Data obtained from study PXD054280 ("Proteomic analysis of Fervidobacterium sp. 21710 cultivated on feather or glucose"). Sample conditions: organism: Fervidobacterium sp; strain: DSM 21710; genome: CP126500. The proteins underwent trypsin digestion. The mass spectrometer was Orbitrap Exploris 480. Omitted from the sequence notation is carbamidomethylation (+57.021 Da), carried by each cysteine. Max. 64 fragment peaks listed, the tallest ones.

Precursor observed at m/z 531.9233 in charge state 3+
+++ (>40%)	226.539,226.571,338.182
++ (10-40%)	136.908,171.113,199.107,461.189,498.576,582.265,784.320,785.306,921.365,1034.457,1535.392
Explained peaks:
- 338.182: y2 +YR
- 784.320: y6
- 921.365: y7 +H
- 461.189: y7²⁺
- 1034.457: y8 +I
- 199.107: b2 +TP
- 582.265: y9-H2O²⁺
- 171.113: a2
Proposed sequence: TPTLFIHSDEDYR (0.90)
Elemental formula: C71H104N18O24 | Monoisotopic mass: 1592.7471 Da | Bond coverage: 5 of 12 | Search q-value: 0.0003 | From protein: S9 family peptidase (ENT78_09960, A0A7V4KER9) | Protein positions: 114-126 | Residues whose order the peaks leave open: T1-P2, T3-F5, S8-D11, Y12-R13